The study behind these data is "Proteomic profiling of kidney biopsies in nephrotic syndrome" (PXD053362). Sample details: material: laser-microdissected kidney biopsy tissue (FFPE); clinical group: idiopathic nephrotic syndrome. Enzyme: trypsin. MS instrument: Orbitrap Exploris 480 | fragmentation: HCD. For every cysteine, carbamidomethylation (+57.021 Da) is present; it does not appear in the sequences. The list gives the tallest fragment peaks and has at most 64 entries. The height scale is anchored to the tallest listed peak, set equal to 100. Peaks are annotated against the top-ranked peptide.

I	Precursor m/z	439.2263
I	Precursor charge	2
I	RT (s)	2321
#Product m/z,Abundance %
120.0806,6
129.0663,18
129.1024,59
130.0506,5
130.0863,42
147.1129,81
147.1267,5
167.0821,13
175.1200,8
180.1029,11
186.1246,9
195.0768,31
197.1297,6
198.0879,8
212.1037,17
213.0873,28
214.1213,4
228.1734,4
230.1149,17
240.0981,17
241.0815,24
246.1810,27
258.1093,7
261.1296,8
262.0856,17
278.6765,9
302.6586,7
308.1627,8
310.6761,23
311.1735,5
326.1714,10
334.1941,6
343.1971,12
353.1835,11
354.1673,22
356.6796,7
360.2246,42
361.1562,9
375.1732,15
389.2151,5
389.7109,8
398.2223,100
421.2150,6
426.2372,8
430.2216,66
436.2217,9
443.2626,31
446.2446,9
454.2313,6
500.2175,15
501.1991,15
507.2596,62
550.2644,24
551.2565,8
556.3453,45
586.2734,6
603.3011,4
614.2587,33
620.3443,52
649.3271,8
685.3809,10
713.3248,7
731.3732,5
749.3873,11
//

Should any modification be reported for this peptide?
Yes. On the peptide: oxidation on M4.

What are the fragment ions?
y1-H2O+: 129.1024
y1-NH3+: 130.0863
y1+: 147.1129
a2+: 230.1149
b2-H2O+: 240.0981
b2-NH3+: 241.0815
y2+: 246.1810
b2+: 258.1093
int. LM(ox): 261.1296
int. M(ox)N: 262.0856
y5-CH4SO++: 278.6765
y5++: 310.6761
a3+: 343.1971
b3-H2O+: 353.1835
b3-NH3+: 354.1673
y3+: 360.2246
int. M(ox)NV: 361.1562
int. LM(ox)N: 375.1732
precursor-H2O++: 430.2216
y4-CH4SO+: 443.2626
b4-CH4SO+: 454.2313
b4-H2O+: 500.2175
b4-NH3+: 501.1991
y4+: 507.2596
y5-CH4SO+: 556.3453
b5-H2O+: 614.2587
y5+: 620.3443
b6-H2O+: 713.3248
y6-H2O+: 731.3732
y6+: 749.3873

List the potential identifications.
QELM(ox)NVK
Probability: 99%

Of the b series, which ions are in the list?
b2.